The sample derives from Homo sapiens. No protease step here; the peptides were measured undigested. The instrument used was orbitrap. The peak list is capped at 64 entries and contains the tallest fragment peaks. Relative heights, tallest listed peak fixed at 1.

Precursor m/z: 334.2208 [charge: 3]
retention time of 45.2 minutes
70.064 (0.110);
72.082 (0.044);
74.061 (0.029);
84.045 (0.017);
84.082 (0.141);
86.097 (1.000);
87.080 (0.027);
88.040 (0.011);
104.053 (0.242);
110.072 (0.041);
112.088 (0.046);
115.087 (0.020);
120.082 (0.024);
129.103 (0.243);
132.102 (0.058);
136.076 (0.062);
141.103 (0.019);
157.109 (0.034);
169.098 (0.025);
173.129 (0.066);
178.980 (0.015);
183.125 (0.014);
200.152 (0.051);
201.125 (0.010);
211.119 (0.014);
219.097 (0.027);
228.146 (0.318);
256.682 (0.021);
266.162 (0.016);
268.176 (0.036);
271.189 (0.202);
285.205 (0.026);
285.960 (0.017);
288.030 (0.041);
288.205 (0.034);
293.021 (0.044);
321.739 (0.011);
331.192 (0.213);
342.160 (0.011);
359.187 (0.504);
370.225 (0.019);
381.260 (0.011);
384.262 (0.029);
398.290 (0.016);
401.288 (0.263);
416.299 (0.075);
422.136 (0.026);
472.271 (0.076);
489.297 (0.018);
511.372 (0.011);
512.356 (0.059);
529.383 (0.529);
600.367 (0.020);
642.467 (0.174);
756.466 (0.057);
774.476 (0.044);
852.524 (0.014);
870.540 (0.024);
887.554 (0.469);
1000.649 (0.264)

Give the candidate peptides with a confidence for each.
- RAMLKRLL [good, 90%]
- RAMLLKRL [speculative, 10%]

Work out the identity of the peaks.
86.097 immonium L/I; 529.383 y4; 359.187 b3; 228.146 b2; 1000.649 parent; 401.288 y3; 104.053 immonium M; 331.192 a3; 642.467 y5; 84.082 immonium K-NH3; 472.271 b4; 512.356 y4-NH3; 132.102 y1; 756.466 b6; 200.152 a2; 112.088 immonium R-NH3; 384.262 y3-NH3; 285.205 internal-KR; 256.682 y4-NH3^2; 600.367 b5; 370.225 b6-NH3^2; 398.290 internal-LKR; 852.524 b7-NH3; 211.119 b2-NH3; 342.160 b3-NH3; 321.739 y5^2; 511.372 y4-H2O

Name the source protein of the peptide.
Histone acetyltransferase KAT5 (KAT5, Q92993), residues 486 to 493.

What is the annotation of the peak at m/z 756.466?
It is b6 at m/z 756.466: the first 6 residues (RAMLKR), charge 1+.